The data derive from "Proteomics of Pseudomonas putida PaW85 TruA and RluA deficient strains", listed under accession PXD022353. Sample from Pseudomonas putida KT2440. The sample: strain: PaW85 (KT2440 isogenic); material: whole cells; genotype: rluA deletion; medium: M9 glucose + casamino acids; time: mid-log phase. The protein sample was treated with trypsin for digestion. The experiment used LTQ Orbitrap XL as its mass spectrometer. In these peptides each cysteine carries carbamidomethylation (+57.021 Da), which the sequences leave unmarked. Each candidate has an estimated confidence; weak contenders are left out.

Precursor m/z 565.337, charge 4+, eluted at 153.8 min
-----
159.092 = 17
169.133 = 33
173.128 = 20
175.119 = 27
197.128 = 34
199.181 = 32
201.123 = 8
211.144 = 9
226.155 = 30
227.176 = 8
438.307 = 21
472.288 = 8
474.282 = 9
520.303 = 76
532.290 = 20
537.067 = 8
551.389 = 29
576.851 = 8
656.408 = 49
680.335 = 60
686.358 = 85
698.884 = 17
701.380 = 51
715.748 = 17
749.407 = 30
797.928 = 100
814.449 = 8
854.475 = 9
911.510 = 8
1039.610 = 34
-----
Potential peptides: {"IPVKIIPTDELPKKPDWIR": 0.99}
Modified residues: none; Molecular formula: C107H176N26O27; Monoisotopic mass: 2257.3198 Da; Bonds covered: 13 of 18; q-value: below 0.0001; Protein match: Lipoyl synthase (lipA, Q88DM5); Protein positions: 41-59; Observed mass: 2257.319 Da; Order not fixed by the main ion series: V3-K4, D9-E10, P12-K13, P15-D16, W17-I18
Assigned peaks: 159.092 (immonium W), 169.133 (int. PV-CO), 175.119 (y1), 197.128 (int. PV), 199.181 (int. II-CO), 211.144 (b2), 226.155 (int. PK), 227.176 (int. II), 438.307 (b4), 474.282 (y3), 520.303 (y8 2+), 532.290 (y13 3+), 537.067 (y18 4+), 551.389 (b5), 576.851 (y9 2+), 686.358 (y5), 698.884 (y11 2+), 715.748 (y18 3+), 749.407 (y12 2+), 797.928 (y13 2+), 814.449 (y6), 854.475 (y14 2+), 1039.610 (y8)